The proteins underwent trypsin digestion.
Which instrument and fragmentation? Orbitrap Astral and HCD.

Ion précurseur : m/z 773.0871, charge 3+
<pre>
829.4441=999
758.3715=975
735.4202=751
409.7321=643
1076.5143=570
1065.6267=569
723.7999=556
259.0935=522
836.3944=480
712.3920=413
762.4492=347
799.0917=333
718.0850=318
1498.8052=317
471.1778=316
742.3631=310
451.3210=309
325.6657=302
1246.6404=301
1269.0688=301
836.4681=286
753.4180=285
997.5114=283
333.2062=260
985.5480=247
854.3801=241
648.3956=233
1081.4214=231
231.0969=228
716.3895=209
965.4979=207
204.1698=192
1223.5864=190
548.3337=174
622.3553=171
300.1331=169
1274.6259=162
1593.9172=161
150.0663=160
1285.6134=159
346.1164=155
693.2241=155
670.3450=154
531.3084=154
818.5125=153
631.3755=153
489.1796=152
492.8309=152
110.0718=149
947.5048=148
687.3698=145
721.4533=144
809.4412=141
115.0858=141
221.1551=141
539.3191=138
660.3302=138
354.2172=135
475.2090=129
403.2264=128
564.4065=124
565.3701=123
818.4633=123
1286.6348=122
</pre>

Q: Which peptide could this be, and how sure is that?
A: (+304.21)-SETITEEELVGLM(+15.99)NK(+304.21)
Reliability: confident
Alternative assignments: n/a

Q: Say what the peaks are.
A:
  451.32 y1
  539.32 y7-NH3++
  548.33 y2-NH3
  565.37 y2
  648.40 y3-CH4SO
  712.39 y3
  735.42 b4
  818.46 b5-H2O
  836.47 b5
  947.50 b6-H2O
  965.50 b6
  1223.59 b8